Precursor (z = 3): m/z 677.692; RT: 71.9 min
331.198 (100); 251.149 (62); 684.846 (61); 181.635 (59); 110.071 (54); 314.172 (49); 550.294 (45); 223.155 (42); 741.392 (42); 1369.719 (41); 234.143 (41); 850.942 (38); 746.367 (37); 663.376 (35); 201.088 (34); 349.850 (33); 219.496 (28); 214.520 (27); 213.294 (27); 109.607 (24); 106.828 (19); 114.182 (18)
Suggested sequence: AELVHLPSSFNHSAPLPSK
Certainty: probable
Close rivals: n/a
Chemical formula: C92H143N25O27; Calculated mass: 2030.0585 Da; Matched intensity: 66%; Bonds covered: 6 of 18; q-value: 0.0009; Precursor neutral mass: 2030.054 Da; Order not fixed by the main ion series: A1-E2, V4-H5, P7-L16, S18-K19
Assigned peaks: [(234.14, "y_2"), (331.20, "y_3"), (684.85, "y_13++"), (741.39, "y_14++"), (201.09, "b_2"), (314.17, "b_3"), (550.29, "b_5"), (663.38, "b_6"), (850.94, "b_16++"), (223.16, "int(HL-CO)"), (251.15, "int(HL)"), (110.07, "immonium H")]

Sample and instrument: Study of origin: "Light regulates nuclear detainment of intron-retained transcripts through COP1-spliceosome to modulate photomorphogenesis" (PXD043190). Species of origin: Arabidopsis thaliana. Experimental condition: genotype: DCS2 overexpression (YFP tag); treatment: immunoprecipitation bait DCS2 (YFP tag). enzyme=trypsin. Peptides were fragmented with HCD and the spectra were recorded on Orbitrap Fusion.